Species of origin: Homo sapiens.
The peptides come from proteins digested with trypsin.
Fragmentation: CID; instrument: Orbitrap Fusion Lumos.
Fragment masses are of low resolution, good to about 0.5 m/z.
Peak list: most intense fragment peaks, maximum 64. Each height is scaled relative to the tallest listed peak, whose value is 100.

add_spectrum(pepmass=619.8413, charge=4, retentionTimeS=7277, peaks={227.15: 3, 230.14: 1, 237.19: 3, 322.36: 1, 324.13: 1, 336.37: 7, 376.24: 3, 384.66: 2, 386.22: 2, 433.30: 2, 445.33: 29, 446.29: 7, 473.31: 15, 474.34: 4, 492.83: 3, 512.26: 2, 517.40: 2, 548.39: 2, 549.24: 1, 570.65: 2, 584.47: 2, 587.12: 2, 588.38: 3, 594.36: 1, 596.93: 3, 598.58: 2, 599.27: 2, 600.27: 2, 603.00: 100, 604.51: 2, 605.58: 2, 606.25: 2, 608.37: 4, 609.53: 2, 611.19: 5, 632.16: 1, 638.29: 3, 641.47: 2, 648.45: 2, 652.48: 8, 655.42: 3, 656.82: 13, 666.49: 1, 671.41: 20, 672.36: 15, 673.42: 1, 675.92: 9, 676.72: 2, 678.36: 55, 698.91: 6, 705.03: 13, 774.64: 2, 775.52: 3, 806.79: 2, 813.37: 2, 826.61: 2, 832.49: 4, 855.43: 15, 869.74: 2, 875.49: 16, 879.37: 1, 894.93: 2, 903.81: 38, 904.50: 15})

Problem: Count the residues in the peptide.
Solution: It contains 21 residues.

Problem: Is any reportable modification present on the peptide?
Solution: Yes, specifically a TMT 6/10/11-plex tag on K2.

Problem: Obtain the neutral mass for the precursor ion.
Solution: First m/z − 1.00728, then × 4: 2475.336 Da.

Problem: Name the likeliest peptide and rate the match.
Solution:
1) SK(tmt)PEPPSEDLGSLHPGALLFR [very strong, 98%]

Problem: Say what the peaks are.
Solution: 336.37 b4++, 445.33 b2+, 446.29 b2+ iso1, 584.47 y11++, 603.00 y17+++, 655.42 b10++, 671.41 b4+, 678.36 y19+++, 855.43 y16++, 903.81 y17++

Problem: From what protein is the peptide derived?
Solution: Arf-GAP with coiled-coil, ANK repeat and PH domain-containing protein 1 (ACAP1, Q15027), residues 557 to 577.

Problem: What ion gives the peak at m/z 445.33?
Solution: The m/z 445.33 peak is b2+, meaning the first 2 residues (SK), charge 1+.

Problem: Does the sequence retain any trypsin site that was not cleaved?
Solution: It has none.

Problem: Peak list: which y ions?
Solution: y11, y16, y17 and y19.